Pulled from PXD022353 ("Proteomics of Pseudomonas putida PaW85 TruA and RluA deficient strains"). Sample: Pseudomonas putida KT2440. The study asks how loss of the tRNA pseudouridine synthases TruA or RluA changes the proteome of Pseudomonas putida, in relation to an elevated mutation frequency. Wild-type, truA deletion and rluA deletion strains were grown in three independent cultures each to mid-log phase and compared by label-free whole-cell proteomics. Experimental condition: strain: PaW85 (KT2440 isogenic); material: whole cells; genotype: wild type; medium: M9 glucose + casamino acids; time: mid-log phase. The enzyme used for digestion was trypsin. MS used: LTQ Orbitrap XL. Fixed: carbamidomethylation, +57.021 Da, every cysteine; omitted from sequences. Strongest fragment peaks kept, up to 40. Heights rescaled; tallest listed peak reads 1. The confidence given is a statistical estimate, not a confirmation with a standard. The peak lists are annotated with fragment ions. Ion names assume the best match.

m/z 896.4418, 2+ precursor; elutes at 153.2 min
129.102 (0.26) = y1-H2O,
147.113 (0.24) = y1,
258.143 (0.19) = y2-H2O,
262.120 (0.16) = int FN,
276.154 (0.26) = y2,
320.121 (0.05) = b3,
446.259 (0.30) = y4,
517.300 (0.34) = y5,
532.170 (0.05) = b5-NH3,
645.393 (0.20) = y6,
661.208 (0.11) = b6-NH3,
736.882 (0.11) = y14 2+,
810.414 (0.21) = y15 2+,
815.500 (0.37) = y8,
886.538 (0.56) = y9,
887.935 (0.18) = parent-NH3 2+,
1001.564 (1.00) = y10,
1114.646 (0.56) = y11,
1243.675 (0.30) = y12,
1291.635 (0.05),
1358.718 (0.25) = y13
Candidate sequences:
- GDFNDEIDAGLKAGIEK, 50%
- GDFNDEIDAGIKAGIEK, 50%
Observed mass: 1790.869 Da